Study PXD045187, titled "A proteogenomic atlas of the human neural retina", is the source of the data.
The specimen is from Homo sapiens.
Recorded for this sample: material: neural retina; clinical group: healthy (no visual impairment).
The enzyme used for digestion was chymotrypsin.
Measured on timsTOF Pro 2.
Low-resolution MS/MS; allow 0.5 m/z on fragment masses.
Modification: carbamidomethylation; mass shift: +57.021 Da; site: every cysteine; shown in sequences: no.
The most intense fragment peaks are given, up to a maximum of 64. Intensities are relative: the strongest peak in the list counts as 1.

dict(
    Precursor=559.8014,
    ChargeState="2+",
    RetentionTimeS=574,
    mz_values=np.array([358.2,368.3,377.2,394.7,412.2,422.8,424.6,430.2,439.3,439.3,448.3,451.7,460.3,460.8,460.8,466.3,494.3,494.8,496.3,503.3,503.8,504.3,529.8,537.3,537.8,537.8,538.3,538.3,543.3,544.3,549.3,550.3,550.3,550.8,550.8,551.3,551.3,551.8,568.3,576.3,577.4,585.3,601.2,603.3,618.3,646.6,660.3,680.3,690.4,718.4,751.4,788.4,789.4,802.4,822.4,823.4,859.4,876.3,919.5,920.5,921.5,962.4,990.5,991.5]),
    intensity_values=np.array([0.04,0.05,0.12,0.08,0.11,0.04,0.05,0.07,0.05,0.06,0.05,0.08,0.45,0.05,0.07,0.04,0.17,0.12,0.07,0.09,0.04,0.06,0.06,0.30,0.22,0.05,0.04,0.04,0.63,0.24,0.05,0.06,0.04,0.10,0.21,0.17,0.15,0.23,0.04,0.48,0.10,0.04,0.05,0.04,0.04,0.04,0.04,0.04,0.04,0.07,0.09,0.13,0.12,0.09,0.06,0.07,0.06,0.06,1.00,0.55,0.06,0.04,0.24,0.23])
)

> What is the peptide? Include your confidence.
KAPAAHPEGQL (confident)

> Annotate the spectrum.
  543.3 y5
  680.3 y6 +H
  751.4 y7 +A
  822.4 y8 +A
  919.5 y9 +P
  460.3 y9++
  990.5 y10 +A
  368.3 b4
  439.3 b5 +A
  576.3 b6 +H
  802.4 b8 +PE
  859.4 b9 +G
  494.3 b10++ +Q
  550.8 precursor-H2O++
  544.3 y5 isotope
  577.4 b6 isotope
  920.5 y9 isotope